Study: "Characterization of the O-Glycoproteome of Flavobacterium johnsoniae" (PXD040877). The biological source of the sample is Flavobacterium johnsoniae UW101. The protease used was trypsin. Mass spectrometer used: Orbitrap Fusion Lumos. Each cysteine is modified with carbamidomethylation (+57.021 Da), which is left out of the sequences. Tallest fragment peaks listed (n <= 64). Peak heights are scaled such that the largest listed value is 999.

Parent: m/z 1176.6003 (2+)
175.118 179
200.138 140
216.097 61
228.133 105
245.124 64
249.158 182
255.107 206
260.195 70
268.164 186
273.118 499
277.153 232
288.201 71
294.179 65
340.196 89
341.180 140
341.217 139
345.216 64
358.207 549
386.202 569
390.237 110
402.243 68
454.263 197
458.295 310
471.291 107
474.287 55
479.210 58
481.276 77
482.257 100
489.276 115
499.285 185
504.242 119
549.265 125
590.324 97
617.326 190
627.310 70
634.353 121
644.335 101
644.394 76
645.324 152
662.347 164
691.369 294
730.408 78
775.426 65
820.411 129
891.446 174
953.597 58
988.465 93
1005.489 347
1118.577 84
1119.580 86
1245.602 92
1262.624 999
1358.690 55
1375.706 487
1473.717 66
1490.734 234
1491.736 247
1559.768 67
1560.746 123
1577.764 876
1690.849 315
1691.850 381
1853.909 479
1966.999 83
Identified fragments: 1262.624 -> y12 | 1577.764 -> y15 | 386.202 -> b4 | 358.207 -> a4 | 273.118 -> b3 | 1375.706 -> y13 | 1853.909 -> y17 | 1691.850 -> y16 isotope | 1005.489 -> y9 | 1690.849 -> y16 | 691.369 -> y6 | 1491.736 -> y14 isotope | 1490.734 -> y14 | 277.153 -> int IY | 255.107 -> b3-H2O | 499.285 -> b5 | 249.158 -> int IY-CO | 175.118 -> y1 | 891.446 -> y8 | 662.347 -> b6 | 645.324 -> b6-NH3 | 200.138 -> int NI-CO | 341.217 -> int NII | 820.411 -> y7 | 1560.746 -> y15-NH3 | 634.353 -> a6 | 489.276 -> y4 | 390.237 -> int IIY | 471.291 -> a5 | 228.133 -> int NI | 644.335 -> b6-H2O | 482.257 -> b5-NH3 | 590.324 -> y5 | 988.465 -> y9-NH3 | 1245.602 -> y12-NH3 | 1119.580 -> y10 isotope | 1118.577 -> y10 | 1966.999 -> y18 | 481.276 -> b5-H2O | 288.201 -> y2 | 402.243 -> y3 | 1559.768 -> y15-H2O | 1473.717 -> y14-NH3 | 775.426 -> b7 | 245.124 -> a3 | 216.097 -> int TN | 479.210 -> int YISD | 1358.690 -> y13-NH3
First choice: GTNIIYISDISGLNAETTSNLR
Estimated probability: 99%
Close rivals: -
PTMs: none; Elemental formula: C100H166N28O37; Calculated monoisotopic mass: 2351.1969 Da; Mass error: -4.6 ppm; Intensity explained: 84%; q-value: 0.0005; Cleavage: one end was not made by the enzyme; Order taken from the database: G1-N3, S11-G12